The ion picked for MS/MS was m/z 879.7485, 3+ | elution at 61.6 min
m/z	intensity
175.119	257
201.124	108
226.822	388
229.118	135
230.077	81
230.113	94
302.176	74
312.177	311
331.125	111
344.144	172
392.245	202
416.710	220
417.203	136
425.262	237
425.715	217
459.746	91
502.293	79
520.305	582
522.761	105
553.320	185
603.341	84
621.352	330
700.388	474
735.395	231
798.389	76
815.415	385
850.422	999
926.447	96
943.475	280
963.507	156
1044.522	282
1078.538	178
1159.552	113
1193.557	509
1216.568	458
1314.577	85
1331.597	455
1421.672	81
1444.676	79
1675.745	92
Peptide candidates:
1) (+304.21)-SQTNDLDDLDGDTQDFQIHR (99%)
Modifications: a TMTpro tag on the N-terminus | Monoisotopic mass: 2636.2275 Da | Matched intensity: 87% | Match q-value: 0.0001 | Stretches of unproven order: none
Explained peaks: 175.119 = y1; 312.177 = y2; 425.262 = y3; 553.320 = y4; 700.388 = y5; 815.415 = y6; 943.475 = y7; 1044.522 = y8; 522.761 = y8++; 1159.552 = y9; 1216.568 = y10; 1331.597 = y11; 1444.676 = y12; 392.245 = b1; 520.305 = b2; 621.352 = b3; 735.395 = b4; 850.422 = b5; 963.507 = b6; 1078.538 = b7; 1193.557 = b8; 1421.672 = b10; 798.389 = y6-NH3; 926.447 = y7-NH3; 1314.577 = y11-NH3; 502.293 = b2-H2O; 603.341 = b3-H2O; 201.124 = internal DL-CO; 229.118 = internal DL; 230.077 = internal ND; 230.113 = internal QT; 331.125 = internal TND; 344.144 = internal DLD

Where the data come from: The proteins were cleaved with trypsin. Spectra from Orbitrap Fusion Lumos.